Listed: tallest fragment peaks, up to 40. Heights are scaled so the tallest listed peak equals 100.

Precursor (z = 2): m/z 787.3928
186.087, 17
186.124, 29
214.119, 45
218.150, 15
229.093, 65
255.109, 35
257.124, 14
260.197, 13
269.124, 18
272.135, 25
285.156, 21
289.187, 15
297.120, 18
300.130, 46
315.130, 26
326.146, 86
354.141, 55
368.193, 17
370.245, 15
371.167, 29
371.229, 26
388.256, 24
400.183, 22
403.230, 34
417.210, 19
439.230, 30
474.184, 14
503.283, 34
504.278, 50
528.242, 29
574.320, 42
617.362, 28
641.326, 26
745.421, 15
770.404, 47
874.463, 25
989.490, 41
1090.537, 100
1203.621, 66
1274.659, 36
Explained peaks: 218.150 is y2 +AK, 289.187 is y3 +A, 403.230 is y4 +N, 504.278 is y5 +T, 617.362 is y6 +L, 745.421 is y7 +Q, 874.463 is y8 +E, 989.490 is y9 +D, 1090.537 is y10 +T, 1203.621 is y11 +L, 1274.659 is y12 +A, 229.093 is b3 +GGN, 300.130 is b4 +A, 371.167 is b5 +A, 354.141 is b5-NH3, 272.135 is a4, 186.087 is internal NA, 257.124 is internal NAA, 474.184 is internal TDEQ
Sequence: GGNAALTDEQLTNAAK
Certainty: 0.99
Molecular formula: C64H108N20O26
Calculated mass: 1572.7744 Da
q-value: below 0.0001
Protein match: Cytochrome c-555, membrane-bound (CT0073, Q8KG95)
Species: Chlorobaculum tepidum
Order taken from the database: G1-N3, A15-K16

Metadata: Sample origin: Chlorobaculum tepidum TLS. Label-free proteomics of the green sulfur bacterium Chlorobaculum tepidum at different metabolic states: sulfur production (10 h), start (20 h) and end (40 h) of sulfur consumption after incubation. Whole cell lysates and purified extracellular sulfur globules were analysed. Sample details: material: whole cell lysate; time: 40 hours post incubation. The protease used was trypsin. Frag. method: HCD.